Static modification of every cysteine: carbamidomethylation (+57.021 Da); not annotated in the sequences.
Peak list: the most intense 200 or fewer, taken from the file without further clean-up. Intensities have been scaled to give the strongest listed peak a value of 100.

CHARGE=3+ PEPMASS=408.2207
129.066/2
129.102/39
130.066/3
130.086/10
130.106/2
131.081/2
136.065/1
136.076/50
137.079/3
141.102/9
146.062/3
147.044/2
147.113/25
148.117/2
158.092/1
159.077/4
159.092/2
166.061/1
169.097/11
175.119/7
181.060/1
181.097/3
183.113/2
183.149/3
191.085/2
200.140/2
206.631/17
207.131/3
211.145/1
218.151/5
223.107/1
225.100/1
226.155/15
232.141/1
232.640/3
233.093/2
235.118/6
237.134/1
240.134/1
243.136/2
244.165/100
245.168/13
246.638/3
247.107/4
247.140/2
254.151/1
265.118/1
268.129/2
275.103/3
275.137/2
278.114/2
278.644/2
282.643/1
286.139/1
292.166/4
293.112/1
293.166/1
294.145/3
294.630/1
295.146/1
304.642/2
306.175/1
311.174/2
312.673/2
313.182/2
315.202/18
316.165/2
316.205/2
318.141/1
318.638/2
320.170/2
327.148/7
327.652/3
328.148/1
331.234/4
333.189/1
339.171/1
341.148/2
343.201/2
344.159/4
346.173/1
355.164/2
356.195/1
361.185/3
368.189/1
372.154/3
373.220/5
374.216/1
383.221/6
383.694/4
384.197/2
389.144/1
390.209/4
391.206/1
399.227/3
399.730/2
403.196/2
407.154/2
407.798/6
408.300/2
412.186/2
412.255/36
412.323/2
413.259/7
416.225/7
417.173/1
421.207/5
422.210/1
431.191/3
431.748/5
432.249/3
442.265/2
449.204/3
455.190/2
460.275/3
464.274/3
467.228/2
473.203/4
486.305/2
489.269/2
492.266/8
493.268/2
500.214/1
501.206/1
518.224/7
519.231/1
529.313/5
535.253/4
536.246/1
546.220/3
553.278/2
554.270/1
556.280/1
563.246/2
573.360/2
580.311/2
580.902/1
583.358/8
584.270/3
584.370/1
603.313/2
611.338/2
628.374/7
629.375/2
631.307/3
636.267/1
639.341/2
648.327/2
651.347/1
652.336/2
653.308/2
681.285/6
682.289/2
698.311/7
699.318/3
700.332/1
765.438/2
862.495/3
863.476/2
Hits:
1. YKEYNLPAPK 99%
Precursor error: +0.7 ppm
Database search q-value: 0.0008
Protein match: Regulator RcnB of Ni and Co efflux (Rmet_1418, Q1LNH5)
Organism: Cupriavidus metallidurans
Precursor neutral mass: 1221.640 Da
Order taken from the database: Y1-K2
Fragment assignments: y1-H2O+ 129.102, y1-NH3+ 130.086, y1-H2O+ M+1 130.106, immonium Y 136.076, immonium Y M+1 137.079, internal PA-CO 141.102, y1+ 147.113, y1+ M+1 148.117, internal PA 169.097, internal LP-CO 183.149, y4++ 206.631, y4++ M+1 207.131, internal LP 211.145, y2-H2O+ 226.155, y2+ 244.165, y2+ M+1 245.168, internal EY-CO 265.118, internal EY-H2O 275.103, b2-NH3+ 275.137, internal YN 278.114, b2+ 292.166, internal EY 293.112, b2+ M+1 293.166, y3+ 315.202, y3+ M+1 316.205, b5-NH3++ 341.148, internal EYN-H2O 389.144, b3-H2O+ 403.196, internal EYN 407.154, y4+ 412.255, y4+ M+1 413.259, b3+ 421.207, b3+ M+1 422.210, internal KEYN 535.253, a4+ 556.280, b4+ 584.270, b5-NH3+ 681.285, b5-NH3+ M+1 682.289, b5+ 698.311, b5+ M+1 699.318

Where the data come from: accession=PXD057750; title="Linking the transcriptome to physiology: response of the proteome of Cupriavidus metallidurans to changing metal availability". Derived from Cupriavidus metallidurans CH34. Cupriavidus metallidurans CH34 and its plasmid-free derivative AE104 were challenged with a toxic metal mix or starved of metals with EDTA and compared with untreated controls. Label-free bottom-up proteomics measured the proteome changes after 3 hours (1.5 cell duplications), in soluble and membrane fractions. The sample: medium: Tris-buffered mineral salt medium with sodium gluconate. Digestion: trypsin. Instrument: Orbitrap Exploris 480 (fragmentation by HCD).